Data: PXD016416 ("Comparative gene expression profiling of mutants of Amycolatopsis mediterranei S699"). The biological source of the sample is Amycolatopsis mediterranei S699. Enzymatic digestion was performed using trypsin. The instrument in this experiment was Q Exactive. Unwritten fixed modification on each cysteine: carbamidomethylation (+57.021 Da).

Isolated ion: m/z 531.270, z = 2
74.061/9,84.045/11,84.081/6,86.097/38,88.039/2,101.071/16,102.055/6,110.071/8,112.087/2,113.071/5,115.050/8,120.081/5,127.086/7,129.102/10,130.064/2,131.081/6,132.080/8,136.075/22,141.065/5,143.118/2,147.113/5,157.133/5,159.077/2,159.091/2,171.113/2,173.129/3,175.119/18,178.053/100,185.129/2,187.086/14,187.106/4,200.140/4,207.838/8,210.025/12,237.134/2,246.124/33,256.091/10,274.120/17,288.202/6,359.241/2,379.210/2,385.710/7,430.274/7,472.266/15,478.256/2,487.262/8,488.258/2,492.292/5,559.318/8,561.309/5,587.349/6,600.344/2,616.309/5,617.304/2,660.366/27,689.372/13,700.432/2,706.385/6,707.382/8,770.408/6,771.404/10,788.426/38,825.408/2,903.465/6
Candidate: SWQTEAALR
Confidence in the match: high
Runners-up: none
PTMs: none
Calculated monoisotopic mass: 1060.5302 Da
Intensity explained: 42%
Bonds covered: 7 of 8
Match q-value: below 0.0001
Observed mass: 1060.525 Da
Labelled peaks:
- 175.119: y1
- 288.202: y2
- 359.241: y3
- 430.274: y4
- 559.318: y5
- 660.366: y6
- 788.426: y7
- 274.120: b2
- 770.408: y7-H2O
- 771.404: y7-NH3
- 385.710: y7-H2O++
- 246.124: a2
- 74.061: immonium T
- 84.045: immonium E-H2O
- 86.097: immonium L/I
- 101.071: immonium Q
- 102.055: immonium E
- 112.087: immonium R-NH3
- 159.091: immonium W